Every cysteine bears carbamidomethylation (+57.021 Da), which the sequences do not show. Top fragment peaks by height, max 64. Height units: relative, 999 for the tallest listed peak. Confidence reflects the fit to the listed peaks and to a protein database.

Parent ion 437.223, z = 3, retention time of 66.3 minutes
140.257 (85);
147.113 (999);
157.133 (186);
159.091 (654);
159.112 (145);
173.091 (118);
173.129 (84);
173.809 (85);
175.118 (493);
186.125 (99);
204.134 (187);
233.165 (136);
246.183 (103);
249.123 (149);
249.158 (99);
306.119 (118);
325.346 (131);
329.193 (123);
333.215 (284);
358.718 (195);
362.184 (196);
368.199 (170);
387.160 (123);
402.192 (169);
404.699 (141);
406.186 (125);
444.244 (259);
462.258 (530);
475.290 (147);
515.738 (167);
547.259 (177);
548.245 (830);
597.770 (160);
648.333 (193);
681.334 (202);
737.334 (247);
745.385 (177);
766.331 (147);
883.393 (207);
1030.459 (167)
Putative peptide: QLHADPWESVK (0.99)
Modifications: none; Chemical formula: C59H88N16O18; Bonds covered: 6 of 10; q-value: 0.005; From protein: Small ribosomal subunit protein bS1 (B9G79_13300, A0A1Z3NDI2); Order not fixed by the main ion series: Q1-D5
Interpreted peaks:
140.257 (85) <unknown>;
147.113 (999) <y1>;
157.133 (186) <unknown>;
159.091 (654) <imm. W>;
159.112 (145) <unknown>;
173.091 (118) <unknown>;
173.129 (84) <unknown>;
173.809 (85) <unknown>;
175.118 (493) <unknown>;
186.125 (99) <unknown>;
204.134 (187) <unknown>;
233.165 (136) <unknown>;
246.183 (103) <y2>;
249.123 (149) <unknown>;
249.158 (99) <unknown>;
306.119 (118) <unknown>;
325.346 (131) <unknown>;
329.193 (123) <unknown>;
333.215 (284) <y3>;
358.718 (195) <unknown>;
362.184 (196) <b3-NH3>;
368.199 (170) <unknown>;
387.160 (123) <unknown>;
402.192 (169) <unknown>;
404.699 (141) <unknown>;
406.186 (125) <unknown>;
444.244 (259) <y4-H2O>;
462.258 (530) <y4>;
475.290 (147) <unknown>;
515.738 (167) <unknown>;
547.259 (177) <b5-H2O>;
548.245 (830) <b5-NH3>;
597.770 (160) <unknown>;
648.333 (193) <y5>;
681.334 (202) <unknown>;
737.334 (247) <unknown>;
745.385 (177) <y6>;
766.331 (147) <unknown>;
883.393 (207) <unknown>;
1030.459 (167) <unknown>

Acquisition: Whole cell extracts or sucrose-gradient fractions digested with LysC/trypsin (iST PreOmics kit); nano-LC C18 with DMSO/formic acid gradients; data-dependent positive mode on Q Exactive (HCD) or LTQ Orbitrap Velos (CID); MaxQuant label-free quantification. Sample conditions: organism: Bdellovibrio bacteriovorus; material: cells; extract: whole cell extract; method: Q Exactive, HCD, 120 min gradient. The digest was prepared with trypsin. Precursors were fragmented using HCD.